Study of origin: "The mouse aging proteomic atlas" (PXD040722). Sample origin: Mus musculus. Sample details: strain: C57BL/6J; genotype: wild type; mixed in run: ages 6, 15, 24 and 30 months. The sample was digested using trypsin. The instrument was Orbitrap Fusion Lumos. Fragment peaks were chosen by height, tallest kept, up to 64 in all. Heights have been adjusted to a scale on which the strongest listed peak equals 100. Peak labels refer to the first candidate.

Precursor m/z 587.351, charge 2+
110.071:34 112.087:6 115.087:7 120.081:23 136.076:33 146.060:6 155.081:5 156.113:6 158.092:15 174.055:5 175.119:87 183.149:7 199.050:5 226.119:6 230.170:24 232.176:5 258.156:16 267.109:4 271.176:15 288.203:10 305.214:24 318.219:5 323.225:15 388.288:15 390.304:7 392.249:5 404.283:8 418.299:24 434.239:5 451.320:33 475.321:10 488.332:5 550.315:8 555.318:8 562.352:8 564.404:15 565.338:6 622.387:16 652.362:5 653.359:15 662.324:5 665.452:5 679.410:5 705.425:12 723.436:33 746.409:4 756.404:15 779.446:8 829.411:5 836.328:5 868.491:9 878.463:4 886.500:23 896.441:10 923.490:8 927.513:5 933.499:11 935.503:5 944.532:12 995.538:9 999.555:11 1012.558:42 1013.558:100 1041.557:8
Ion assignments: 175.119 [y1 +R], 288.203 [y2 +L], 756.404 [y6], 418.299 [b1 +(tmtpro)-L], 475.321 [b2 +G], 622.387 [b3 +F], 723.436 [b4 +T], 886.500 [b5 +Y], 158.092 [y1-NH3], 271.176 [y2-NH3], 434.239 [y3-NH3], 705.425 [b4-H2O], 868.491 [b5-H2O], 390.304 [a1], 112.087 [R-NH3 immonium], 120.081 [F immonium], 136.076 [Y immonium], 305.214 [tag ion]
Suggested sequence: (tmtpro)-LGFTYLR
Assignment confidence: 0.99
Not ruled out: none
Modifications: a TMTpro tag on the N-terminus
Elemental formula: C50[13C]7H89N11[15N]2O13
Explained intensity: 40%
Cleavages seen: 6 of 6
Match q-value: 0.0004
Residues whose order the peaks leave open: none